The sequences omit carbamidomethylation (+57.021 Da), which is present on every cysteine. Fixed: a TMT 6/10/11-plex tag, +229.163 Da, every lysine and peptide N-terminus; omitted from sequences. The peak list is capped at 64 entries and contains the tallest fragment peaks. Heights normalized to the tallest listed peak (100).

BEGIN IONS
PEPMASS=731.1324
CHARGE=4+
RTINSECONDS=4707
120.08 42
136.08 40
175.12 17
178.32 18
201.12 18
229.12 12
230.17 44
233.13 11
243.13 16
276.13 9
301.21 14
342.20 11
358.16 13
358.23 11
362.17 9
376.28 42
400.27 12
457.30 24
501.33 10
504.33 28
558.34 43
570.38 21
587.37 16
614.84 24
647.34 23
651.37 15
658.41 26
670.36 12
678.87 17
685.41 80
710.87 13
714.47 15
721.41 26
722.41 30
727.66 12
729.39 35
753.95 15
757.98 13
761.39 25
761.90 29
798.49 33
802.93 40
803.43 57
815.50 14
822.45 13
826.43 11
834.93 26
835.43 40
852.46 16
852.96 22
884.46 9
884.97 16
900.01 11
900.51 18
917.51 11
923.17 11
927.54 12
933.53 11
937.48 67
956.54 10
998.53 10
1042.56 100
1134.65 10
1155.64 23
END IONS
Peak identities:
* 376.28 = y(1) +K
* 504.33 = y(2) +Q
* 651.37 = y(3) +M(ox)
* 722.41 = y(4) +A
* 301.21 = b(1) +A
* 400.27 = b(2) +V
* 501.33 = b(3) +T
* 558.34 = b(4) +G
* 721.41 = b(5) +Y
* 822.45 = b(6) +T
* 937.48 = b(7) +D
* 587.37 = y(3)-64
* 658.41 = y(4)-64
* 933.53 = y(6)-64
* 803.43 = y(12)-18^2
* 362.17 = internal PYT
* 120.08 = imm(F)
* 136.08 = imm(Y)
* 230.17 = whole tag
Match: AVTGYTDPYTGQQISLFQAM(ox)QK (99%)
Modified residues: oxidation on M20 | Chemical formula: C125[13C]8H207N29[15N]2O40S | Theoretical neutral mass: 2920.5046 Da | Explained intensity: 37% | Bond coverage: 11 of 21 | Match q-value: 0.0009 | Neutral mass: 2920.500 Da | Residues whose order the peaks leave open: P8-Q18
Probably mixed in: QVLDLEDLVFTQGSHFM(ox)ANKR (4+), giving y(1) 175.12, b(2) 457.30, b(3) 570.38, b(4) 685.41, b(5) 798.49, b(6) 927.54, b(7) 1042.56, b(8) 1155.64

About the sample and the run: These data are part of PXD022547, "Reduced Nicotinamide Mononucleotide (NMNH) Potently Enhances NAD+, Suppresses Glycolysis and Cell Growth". Derived from Homo sapiens. Experimental condition: material: cultured cells. enzyme=trypsin. Acquired on Orbitrap Fusion Lumos with HCD.